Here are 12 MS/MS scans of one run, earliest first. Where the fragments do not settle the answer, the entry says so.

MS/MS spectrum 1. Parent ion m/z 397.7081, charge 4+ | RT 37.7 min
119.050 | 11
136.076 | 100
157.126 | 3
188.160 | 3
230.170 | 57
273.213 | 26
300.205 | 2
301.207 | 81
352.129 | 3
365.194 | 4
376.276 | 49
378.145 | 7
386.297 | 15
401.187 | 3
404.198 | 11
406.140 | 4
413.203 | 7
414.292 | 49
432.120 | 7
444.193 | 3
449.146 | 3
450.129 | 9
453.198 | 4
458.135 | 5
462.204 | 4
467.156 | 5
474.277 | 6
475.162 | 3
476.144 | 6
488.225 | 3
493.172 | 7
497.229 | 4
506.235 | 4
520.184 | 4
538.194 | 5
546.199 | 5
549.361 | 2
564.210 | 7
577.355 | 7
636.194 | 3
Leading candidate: unknown

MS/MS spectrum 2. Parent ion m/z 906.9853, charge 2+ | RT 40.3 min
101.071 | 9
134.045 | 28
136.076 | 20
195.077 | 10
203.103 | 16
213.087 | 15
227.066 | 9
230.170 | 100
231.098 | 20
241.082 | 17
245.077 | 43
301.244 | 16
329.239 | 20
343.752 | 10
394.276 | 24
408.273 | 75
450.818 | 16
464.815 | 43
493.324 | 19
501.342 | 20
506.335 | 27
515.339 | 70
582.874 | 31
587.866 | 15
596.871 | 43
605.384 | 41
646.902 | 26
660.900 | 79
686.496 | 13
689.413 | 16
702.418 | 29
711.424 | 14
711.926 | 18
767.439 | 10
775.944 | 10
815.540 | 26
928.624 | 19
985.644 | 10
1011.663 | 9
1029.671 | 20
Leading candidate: [+229.1629]-VK[+229.1629]ELTYQTEED, very high
Modified residues: a TMT 6/10/11-plex tag on the N-terminus and a TMT 6/10/11-plex tag on K2 | Error: +0.1 ppm | Cleavages seen: 10 of 10 | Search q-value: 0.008 | Residues the ladder does not order: none
Ion assignments: 134.045 (y1), 329.239 (b1), 686.496 (b2), 815.540 (b3), 928.624 (b4), 1029.671 (b5), 515.339 (b5^2), 596.871 (b6^2), 660.900 (b7^2), 711.424 (b8^2), 775.944 (b9^2), 245.077 (y2-18), 1011.663 (b5-18), 506.335 (b5-18^2), 587.866 (b6-18^2), 702.418 (b8-18^2), 767.439 (b9-17^2), 301.244 (a1), 203.103 (int(TE-28)), 213.087 (int(TE-18)), 231.098 (int(TE)), 101.071 (imm Q), 136.076 (imm Y), 230.170 (intact tag), 711.926 (b8^2 13C)

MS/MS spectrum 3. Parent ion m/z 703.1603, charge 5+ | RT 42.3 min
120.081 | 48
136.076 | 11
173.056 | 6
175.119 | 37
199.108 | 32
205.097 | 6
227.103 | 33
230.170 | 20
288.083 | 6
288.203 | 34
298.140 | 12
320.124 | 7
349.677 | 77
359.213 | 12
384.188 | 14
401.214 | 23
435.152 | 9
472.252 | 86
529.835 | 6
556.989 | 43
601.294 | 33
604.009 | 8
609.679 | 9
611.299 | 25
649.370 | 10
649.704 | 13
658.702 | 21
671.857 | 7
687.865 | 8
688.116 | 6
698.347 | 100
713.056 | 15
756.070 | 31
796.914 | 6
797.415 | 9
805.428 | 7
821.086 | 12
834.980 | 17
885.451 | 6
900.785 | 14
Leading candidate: [+229.1629]-EHDVK[+229.1629]K[+229.1629]EDGTFYEFGDDIPEAPER via the M+1 peak, very high
Modified residues: a TMT 6/10/11-plex tag on the N-terminus, a TMT 6/10/11-plex tag on K5 and a TMT 6/10/11-plex tag on K6 | Cleavages seen: 13 of 23 | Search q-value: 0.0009 | Source protein: Asparagine--tRNA ligase, cytoplasmic (Nars1, Q8BP47) | Residues the ladder does not order: H2-D3, V4-D8, G9-T10, F14-D17, P22-E23
Ion assignments: 175.119 (y1), 401.214 (y3), 472.252 (y4), 601.294 (y5), 698.347 (y6), 349.677 (y6^2), 359.213 (b1), 611.299 (b3), 834.980 (b8^2), 556.989 (b8^3), 609.679 (b10^3), 658.702 (b11^3), 713.056 (b12^3), 756.070 (b13^3), 900.785 (b17^3), 384.188 (y3-17), 173.056 (int(DG)), 199.108 (int(PE-28)), 205.097 (int(FG)), 227.103 (int(PE)), 288.083 (int(GDD)), 298.140 (int(PEA)), 320.124 (int(FGD)), 435.152 (int(FGDD)), 120.081 (imm F), 136.076 (imm Y), 230.170 (intact tag)

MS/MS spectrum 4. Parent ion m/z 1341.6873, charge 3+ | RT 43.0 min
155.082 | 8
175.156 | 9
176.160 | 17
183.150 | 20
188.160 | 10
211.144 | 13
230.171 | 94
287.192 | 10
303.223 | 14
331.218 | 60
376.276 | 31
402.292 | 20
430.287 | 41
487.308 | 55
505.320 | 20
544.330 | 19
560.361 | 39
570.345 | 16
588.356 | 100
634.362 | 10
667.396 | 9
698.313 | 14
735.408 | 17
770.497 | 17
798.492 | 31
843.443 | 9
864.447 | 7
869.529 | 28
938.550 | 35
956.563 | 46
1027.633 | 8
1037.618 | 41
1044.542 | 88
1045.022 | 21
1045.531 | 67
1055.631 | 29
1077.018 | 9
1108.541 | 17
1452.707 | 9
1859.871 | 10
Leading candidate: [+229.1629]-TVGTPIASVPGSTNTGTVPGSEK[+229.1629]DSDPM[+15.9949]ETEEK[+229.1629] via the M+1 peak, moderate; else [+229.1629]-TVGTPIASVPGSTNTGTVPGSEK[+229.1629]DSDP[+15.9949]METEEK[+229.1629] via the M+1 peak, very low
Source protein: 26S proteasome non-ATPase regulatory subunit 1 (Psmd1, Q3TXS7)
Ion assignments (first sequence): 376.276 (y1), 505.320 (y2), 634.362 (y3), 735.408 (y4), 864.447 (y5), 1108.541 (y7), 1077.018 (y15^2), 331.218 (b1), 430.287 (b2), 487.308 (b3), 588.356 (b4), 798.492 (b6), 869.529 (b7), 956.563 (b8), 1055.631 (b9), 1044.542 (y7-64), 1045.022 (y15-64^2), 570.345 (b4-18), 667.396 (b5-18), 938.550 (b8-18), 1037.618 (b9-18), 303.223 (a1), 402.292 (a2), 560.361 (a4), 770.497 (a6), 1027.633 (a9), 155.082 (int(PG)), 183.150 (int(PI-28)), 211.144 (int(PI)), 843.443 (int(PGSEK[+229.1629]D)), 230.171 (intact tag), 1045.531 (y15-64^2 13C)

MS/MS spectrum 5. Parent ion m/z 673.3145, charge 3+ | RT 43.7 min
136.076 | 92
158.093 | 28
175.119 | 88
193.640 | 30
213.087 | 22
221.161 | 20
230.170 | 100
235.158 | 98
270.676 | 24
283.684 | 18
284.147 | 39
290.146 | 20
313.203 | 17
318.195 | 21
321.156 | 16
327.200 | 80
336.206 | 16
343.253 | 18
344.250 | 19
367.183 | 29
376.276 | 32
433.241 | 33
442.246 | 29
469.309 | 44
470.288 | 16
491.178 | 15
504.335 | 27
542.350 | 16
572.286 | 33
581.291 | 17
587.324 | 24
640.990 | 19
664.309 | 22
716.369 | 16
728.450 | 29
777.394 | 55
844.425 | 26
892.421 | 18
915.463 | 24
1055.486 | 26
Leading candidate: [+229.1629]-RT[+79.9663]PSPDYDLYYYR, very high
Modified residues: a TMT 6/10/11-plex tag on the N-terminus and phosphorylation on T2 | Error: +1.5 ppm | Cleavages seen: 7 of 12 | Source protein: Titin (Ttn, A2ASS6) | Residues the ladder does not order: P3-D6
Ion assignments: 175.119 (y1), 664.309 (y4), 777.394 (y5), 892.421 (y6), 1055.486 (y7), 193.640 (b1^2), 284.147 (b2^2), 158.093 (y1-17), 321.156 (y2-17), 469.309 (b2-98), 235.158 (b2-98^2), 283.684 (b3-98^2), 327.200 (b4-98^2), 367.183 (b4-18^2), 433.241 (b6-98^2), 572.286 (b8-98^2), 213.087 (int(PD)), 491.178 (int(PDYD)), 136.076 (imm Y), 230.170 (intact tag)

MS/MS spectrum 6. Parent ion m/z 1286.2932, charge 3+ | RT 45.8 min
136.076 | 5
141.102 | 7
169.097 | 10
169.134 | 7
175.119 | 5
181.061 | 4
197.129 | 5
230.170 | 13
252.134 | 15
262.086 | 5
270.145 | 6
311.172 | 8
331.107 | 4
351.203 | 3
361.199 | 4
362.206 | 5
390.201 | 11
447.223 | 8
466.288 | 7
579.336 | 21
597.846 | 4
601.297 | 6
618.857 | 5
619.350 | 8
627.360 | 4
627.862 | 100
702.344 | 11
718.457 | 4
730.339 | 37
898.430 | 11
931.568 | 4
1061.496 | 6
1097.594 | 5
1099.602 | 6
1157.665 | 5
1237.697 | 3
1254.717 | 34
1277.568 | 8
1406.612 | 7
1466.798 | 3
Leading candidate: [+229.1629]-C[+57.0215]GPGEPAYTDEPVN[+0.9840]M[+15.9949]SAPATVPDPPENVK[+229.1629]WR, moderate; else [+229.1629]-C[+57.0215]GPGEPAYTDEPVNM[+15.9949]SAPATVPDPPENVK[+229.1629]WR via the M+1 peak, very low
Source protein: Titin (Ttn, A2ASS6)
Ion assignments (first sequence): 175.119 (y1), 361.199 (y2), 718.457 (y3), 931.568 (y5), 466.288 (y5^2), 1157.665 (y7), 579.336 (y7^2), 1254.717 (y8), 627.862 (y8^2), 1466.798 (y10), 390.201 (b1), 447.223 (b2), 601.297 (b4), 730.339 (b5), 898.430 (b7), 1061.496 (b8), 1277.568 (b10), 1406.612 (b11), 1237.697 (y8-17), 618.857 (y8-18^2), 619.350 (y8-17^2), 362.206 (a1), 702.344 (a5), 141.102 (int(PA-28)), 169.097 (int(PA)), 169.134 (int(PV-28)), 197.129 (int(PV)), 252.134 (int(PAT-18)), 270.145 (int(PAT)), 136.076 (imm Y), 230.170 (intact tag)

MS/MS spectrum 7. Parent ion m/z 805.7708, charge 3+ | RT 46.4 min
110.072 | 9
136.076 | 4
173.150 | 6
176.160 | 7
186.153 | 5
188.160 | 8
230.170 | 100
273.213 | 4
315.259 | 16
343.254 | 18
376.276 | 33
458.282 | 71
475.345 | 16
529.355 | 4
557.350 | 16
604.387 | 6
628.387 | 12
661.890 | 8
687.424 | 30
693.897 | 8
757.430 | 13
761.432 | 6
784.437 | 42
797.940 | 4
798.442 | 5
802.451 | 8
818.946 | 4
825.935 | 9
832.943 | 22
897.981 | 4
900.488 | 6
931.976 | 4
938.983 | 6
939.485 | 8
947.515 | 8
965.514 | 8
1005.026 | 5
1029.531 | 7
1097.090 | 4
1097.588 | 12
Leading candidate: [+229.1629]-IDVAEE[+14.0157]EK[+229.1629]YDM[+15.9949]EVK[+229.1629], high
Modified residues: a TMT 6/10/11-plex tag on the N-terminus, methylation on E6, a TMT 6/10/11-plex tag on K8, oxidation on M11 and a TMT 6/10/11-plex tag on K14 | Error: +1.9 ppm | Cleavages seen: 12 of 13 | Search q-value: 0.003 | Source protein: Troponin I, fast skeletal muscle (Tnni2, P13412) | Residues the ladder does not order: Y9-D10
Ion assignments: 376.276 (y1), 475.345 (y2), 604.387 (y3), 343.254 (b1), 458.282 (b2), 557.350 (b3), 628.387 (b4), 757.430 (b5), 900.488 (b6), 1029.531 (b7), 693.897 (b8^2), 832.943 (b10^2), 687.424 (y4-64), 802.451 (y5-64), 965.514 (y6-64), 315.259 (a1), 529.355 (a3), 784.437 (precursor-64^3), 136.076 (imm Y), 230.170 (intact tag)

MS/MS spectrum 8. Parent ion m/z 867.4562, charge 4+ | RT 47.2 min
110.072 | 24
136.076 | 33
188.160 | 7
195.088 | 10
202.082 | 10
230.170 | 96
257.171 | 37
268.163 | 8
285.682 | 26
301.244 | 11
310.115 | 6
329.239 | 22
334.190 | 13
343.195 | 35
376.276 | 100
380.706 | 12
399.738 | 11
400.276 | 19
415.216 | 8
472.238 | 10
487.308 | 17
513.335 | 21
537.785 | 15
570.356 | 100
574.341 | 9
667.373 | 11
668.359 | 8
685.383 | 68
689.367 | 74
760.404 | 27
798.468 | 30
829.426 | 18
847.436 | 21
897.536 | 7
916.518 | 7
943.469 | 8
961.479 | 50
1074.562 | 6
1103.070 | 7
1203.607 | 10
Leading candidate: [+229.1629]-VASSDASNIEASIK[+229.1629]EEDNSYVIN[+0.9840]GHK[+229.1629] via the M+1 peak, high
Modified residues: a TMT 6/10/11-plex tag on the N-terminus, a TMT 6/10/11-plex tag on K14, deamidation on N23 and a TMT 6/10/11-plex tag on K26 | Cleavages seen: 18 of 25 | Source protein: Acyl-Coenzyme A dehydrogenase family, member 12 (Acad12, D3Z7X0) | Residues the ladder does not order: A11-K14, E15-D17, N18-Y20
Ion assignments: 376.276 (y1), 513.335 (y2), 257.171 (y2^2), 570.356 (y3), 285.682 (y3^2), 685.383 (y4), 343.195 (y4^2), 798.468 (y5), 399.738 (y5^2), 897.536 (y6), 329.239 (b1), 400.276 (b2), 487.308 (b3), 574.341 (b4), 689.367 (b5), 760.404 (b6), 847.436 (b7), 961.479 (b8), 1074.562 (b9), 1203.607 (b10), 916.518 (b14^2), 1103.070 (b17^2), 667.373 (y4-18), 668.359 (y4-17), 829.426 (b7-18), 943.469 (b8-18), 301.244 (a1), 195.088 (int(GH)), 202.082 (int(SN)), 310.115 (int(N[+0.9840]GH)), 110.072 (imm H), 136.076 (imm Y), 230.170 (intact tag)

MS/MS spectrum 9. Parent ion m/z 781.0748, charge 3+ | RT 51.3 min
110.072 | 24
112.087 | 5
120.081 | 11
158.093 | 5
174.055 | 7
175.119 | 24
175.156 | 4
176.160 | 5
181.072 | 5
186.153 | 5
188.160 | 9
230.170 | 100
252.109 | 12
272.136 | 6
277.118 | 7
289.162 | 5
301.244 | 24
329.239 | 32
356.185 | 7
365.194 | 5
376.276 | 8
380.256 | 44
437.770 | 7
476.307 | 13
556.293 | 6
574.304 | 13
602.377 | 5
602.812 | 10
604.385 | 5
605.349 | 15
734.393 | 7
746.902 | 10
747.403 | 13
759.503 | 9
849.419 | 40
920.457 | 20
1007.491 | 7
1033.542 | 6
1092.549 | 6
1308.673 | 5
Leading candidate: [+229.1629]-VFEEDALSW[+31.9898]EDK[+229.1629]LNR, high
Modified residues: a TMT 6/10/11-plex tag on the N-terminus, dioxidation on W9 and a TMT 6/10/11-plex tag on K12 | Error: +1.0 ppm | Cleavages seen: 11 of 14 | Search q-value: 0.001 | Source protein: Cytoplasmic dynein 1 heavy chain 1 (Dync1h1, Q9JHU4) | Residues the ladder does not order: S8-E10, K12-L13
Ion assignments: 175.119 (y1), 289.162 (y2), 759.503 (y4), 380.256 (y4^2), 437.770 (y5^2), 1308.673 (y8), 746.902 (y10^2), 329.239 (b1), 476.307 (b2), 605.349 (b3), 734.393 (b4), 849.419 (b5), 920.457 (b6), 1033.542 (b7), 158.093 (y1-17), 272.136 (y2-17), 602.812 (y7-17^2), 301.244 (a1), 277.118 (int(FE)), 112.087 (imm R-17), 120.081 (imm F), 230.170 (intact tag), 747.403 (y10^2 13C)

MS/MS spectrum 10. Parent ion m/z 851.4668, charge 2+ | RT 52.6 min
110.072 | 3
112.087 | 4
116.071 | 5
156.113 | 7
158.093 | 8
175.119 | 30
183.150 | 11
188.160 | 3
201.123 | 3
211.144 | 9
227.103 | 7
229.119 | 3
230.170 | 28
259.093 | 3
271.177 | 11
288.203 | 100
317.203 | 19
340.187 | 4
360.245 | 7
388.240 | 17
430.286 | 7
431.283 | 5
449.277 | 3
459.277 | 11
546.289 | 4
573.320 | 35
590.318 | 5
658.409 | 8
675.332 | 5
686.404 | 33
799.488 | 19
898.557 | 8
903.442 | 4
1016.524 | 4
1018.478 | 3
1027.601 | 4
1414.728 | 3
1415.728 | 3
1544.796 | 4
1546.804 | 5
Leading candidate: [+229.1629]-SAANLIVEEE[+14.0157]DLR, moderate; else [+229.1629]-SAANLIVEEED[+14.0157]LR, very low
Source protein: Titin (Ttn, A2ASS6)
Ion assignments (first sequence): 175.119 (y1), 288.203 (y2), 546.289 (y4), 675.332 (y5), 903.442 (y7), 1016.524 (y8), 317.203 (b1), 388.240 (b2), 459.277 (b3), 573.320 (b4), 686.404 (b5), 799.488 (b6), 898.557 (b7), 1027.601 (b8), 1414.728 (b11), 158.093 (y1-17), 271.177 (y2-17), 360.245 (a2), 431.283 (a3), 658.409 (a5), 201.123 (int(VE-28)), 229.119 (int(VE)), 259.093 (int(EE)), 112.087 (imm R-17), 230.170 (intact tag), 1415.728 (b11 13C)

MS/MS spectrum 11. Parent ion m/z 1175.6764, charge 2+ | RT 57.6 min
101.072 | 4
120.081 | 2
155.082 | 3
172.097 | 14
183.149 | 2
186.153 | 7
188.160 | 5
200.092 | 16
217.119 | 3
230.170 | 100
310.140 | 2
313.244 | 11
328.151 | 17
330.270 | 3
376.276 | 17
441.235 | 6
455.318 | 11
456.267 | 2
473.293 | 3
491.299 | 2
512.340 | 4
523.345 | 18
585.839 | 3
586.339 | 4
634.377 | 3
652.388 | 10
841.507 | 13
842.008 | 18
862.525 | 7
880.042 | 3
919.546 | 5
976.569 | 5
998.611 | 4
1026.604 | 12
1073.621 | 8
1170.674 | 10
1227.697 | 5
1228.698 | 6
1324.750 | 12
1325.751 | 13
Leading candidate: [+229.1629]-VQILDK[+100.0160]PGPPGGPIEFK[+229.1629], moderate
Ion assignments: 376.276 (y1), 523.345 (y2), 652.388 (y3), 862.525 (y5), 919.546 (y6), 976.569 (y7), 1073.621 (y8), 1170.674 (y9), 585.839 (y9^2), 1227.697 (y10), 1324.750 (y11), 1026.604 (b6), 634.377 (y3-18), 998.611 (a6), 101.072 (imm Q), 120.081 (imm F), 230.170 (intact tag), 586.339 (y9^2 13C), 1228.698 (y10 13C), 1325.751 (y11 13C)

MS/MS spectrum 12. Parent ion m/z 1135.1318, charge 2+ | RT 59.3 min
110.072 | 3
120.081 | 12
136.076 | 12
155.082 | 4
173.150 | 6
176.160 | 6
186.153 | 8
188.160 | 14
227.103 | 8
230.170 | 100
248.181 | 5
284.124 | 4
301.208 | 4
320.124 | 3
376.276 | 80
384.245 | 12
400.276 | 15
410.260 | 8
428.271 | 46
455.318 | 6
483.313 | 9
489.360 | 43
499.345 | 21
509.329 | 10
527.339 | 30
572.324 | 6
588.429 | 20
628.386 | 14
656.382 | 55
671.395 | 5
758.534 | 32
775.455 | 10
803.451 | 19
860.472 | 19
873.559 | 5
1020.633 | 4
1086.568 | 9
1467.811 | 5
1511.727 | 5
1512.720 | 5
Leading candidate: [+229.1629]-PTVEFGPEYFDGLVIK[+229.1629], very high
Modified residues: a TMT 6/10/11-plex tag on the N-terminus and a TMT 6/10/11-plex tag on K16 | Error: +1.9 ppm | Cleavages seen: 12 of 15 | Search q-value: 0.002 | Source protein: Titin (Ttn, A2ASS6) | Residues the ladder does not order: P1-T2, P7-E8, G12-L13
Ion assignments: 376.276 (y1), 489.360 (y2), 588.429 (y3), 758.534 (y5), 873.559 (y6), 1020.633 (y7), 428.271 (b2), 527.339 (b3), 656.382 (b4), 803.451 (b5), 860.472 (b6), 1086.568 (b8), 1511.727 (b11), 410.260 (b2-18), 509.329 (b3-18), 400.276 (a2), 499.345 (a3), 628.386 (a4), 775.455 (a5), 155.082 (int(GP)), 227.103 (int(PE)), 284.124 (int(GPE)), 320.124 (int(FDG)), 120.081 (imm F), 136.076 (imm Y), 230.170 (intact tag), 1512.720 (b11 13C)

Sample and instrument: Sample from Mus musculus. Recorded for this sample: strain: C57BL/6 background; material: tibialis anterior muscle; health: mixed: healthy and Duchenne muscular dystrophy models; time: 16 weeks of age; multiplexed genotypes: wild type, mdx, mdx52 (3 mice each); fraction: IEF fraction 29. Digestion: trypsin. MS/MS on Q Exactive, fragmentation by HCD.